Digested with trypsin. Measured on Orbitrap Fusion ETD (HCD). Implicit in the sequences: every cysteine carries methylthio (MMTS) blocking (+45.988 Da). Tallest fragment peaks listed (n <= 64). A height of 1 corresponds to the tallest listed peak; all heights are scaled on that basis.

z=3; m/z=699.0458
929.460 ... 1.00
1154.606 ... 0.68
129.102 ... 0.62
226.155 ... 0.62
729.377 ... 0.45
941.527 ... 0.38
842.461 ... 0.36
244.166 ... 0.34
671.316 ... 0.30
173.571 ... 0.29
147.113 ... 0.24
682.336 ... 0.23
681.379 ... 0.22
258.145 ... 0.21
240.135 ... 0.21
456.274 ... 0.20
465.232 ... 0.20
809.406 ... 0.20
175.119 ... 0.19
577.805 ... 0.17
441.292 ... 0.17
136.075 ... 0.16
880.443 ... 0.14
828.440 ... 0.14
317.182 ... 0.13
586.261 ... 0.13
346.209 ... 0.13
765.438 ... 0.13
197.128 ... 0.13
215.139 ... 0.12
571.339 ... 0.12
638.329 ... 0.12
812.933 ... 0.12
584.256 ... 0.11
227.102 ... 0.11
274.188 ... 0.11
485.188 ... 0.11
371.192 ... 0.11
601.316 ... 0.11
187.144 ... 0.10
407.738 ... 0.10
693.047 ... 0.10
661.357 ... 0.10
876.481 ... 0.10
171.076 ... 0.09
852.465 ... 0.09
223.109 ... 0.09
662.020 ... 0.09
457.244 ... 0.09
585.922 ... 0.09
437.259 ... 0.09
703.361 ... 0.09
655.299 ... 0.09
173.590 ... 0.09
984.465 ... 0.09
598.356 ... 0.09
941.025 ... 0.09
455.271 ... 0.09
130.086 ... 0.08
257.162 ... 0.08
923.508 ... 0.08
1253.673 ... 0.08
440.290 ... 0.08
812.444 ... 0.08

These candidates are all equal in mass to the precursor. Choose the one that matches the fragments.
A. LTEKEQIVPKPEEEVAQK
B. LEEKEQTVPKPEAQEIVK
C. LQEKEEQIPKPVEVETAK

Answer: A
Looking at matched b and y ions, we get 14 for A, 2 for B and 2 for C.

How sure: 99%
Ion assignments:
- y8, 929.46
- y10, 1154.61
- y1-H2O, 129.10
- int(PK), 226.16
- b6, 729.38
- b8, 941.53
- b7, 842.46
- y1, 147.11
- y2-NH3, 258.15
- y8++, 465.23
- y10++, 577.81
- y3, 346.21
- b2-H2O, 197.13
- b2, 215.14
- int(PEEEV), 584.26
- int(PE), 227.10
- int(PEEE), 485.19
- int(EQI), 371.19
- b5, 601.32
- a2, 187.14
- parent-H2O+++, 693.05
- y17+++, 661.36
- y15++, 876.48
- y6, 703.36
- y1-NH3, 130.09
- y2-H2O, 257.16
- y11, 1253.67